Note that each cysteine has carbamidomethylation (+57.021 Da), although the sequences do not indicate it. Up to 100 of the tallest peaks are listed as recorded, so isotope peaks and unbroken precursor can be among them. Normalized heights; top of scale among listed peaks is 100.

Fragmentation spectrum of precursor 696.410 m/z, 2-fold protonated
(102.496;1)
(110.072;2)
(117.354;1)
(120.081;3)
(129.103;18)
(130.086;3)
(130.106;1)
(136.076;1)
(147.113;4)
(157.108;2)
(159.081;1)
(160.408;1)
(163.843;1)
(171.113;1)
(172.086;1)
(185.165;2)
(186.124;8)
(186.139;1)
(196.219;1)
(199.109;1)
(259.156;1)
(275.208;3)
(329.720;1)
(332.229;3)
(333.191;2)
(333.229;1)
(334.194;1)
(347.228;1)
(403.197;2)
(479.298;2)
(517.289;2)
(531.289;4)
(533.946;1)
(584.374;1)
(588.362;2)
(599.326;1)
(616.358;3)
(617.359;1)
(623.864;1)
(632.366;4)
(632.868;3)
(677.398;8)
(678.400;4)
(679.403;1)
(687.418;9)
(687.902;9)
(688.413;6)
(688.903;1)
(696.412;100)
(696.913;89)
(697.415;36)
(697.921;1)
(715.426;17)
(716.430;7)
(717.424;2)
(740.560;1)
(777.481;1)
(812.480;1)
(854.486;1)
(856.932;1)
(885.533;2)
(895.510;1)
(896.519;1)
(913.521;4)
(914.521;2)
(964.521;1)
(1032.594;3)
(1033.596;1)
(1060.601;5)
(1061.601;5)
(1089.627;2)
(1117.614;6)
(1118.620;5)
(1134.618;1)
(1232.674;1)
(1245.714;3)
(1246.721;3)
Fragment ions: y1 +K = 147.113, y2 +K = 275.208, y3 +G = 332.229, y4 +F = 479.298, y6 +PT = 677.398, b4 = 517.289, b5 +V = 616.358, b6 +V = 715.426, b7 +P = 812.480, b8 +T = 913.521, b9 +F = 1060.601, b10 +G = 1117.614, b11 +K = 1245.714, y1-H2O = 129.103, y1-NH3 = 130.086, b5-NH3 = 599.326, b8-H2O = 895.510, a5 = 588.362, a8 = 885.533, a9 = 1032.594, a10 = 1089.627, prec-NH3^2 = 687.902, prec^2 = 696.412, internal PT-CO = 171.113, internal GK = 186.124, internal PT = 199.109, internal FGK = 333.191, internal PTFG = 403.197, imm F = 120.081, y1-H2O+i = 130.106, y3+i = 333.229, internal FGK+i = 334.194, b5+i = 617.359, y6+i = 678.400, y6+2i = 679.403, prec^2+i = 696.913, prec^2+2i = 697.415, prec^2+3i = 697.921, b6+i = 716.430, b8-H2O+i = 896.519, b8+i = 914.521, a9+i = 1033.596, b9+i = 1061.601, b10+i = 1118.620, b11+i = 1246.721
Top candidate: RFVNVVPTFGKK
Reliability: firm
Elemental formula: C66H106N18O15; Monoisotopic mass: 1390.8085 Da; Explained intensity: 87%; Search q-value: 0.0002; Source protein: Ubiquitin-like FUBI-ribosomal protein eS30 fusion protein (FAU, P62861); Protein positions: 115-126; Protein's organism: Homo sapiens; Order not fixed by the main ion series: R1-N4

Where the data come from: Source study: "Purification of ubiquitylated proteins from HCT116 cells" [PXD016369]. Sample from Homo sapiens. Enzyme: trypsin. What were the spectra measured on? Q Exactive.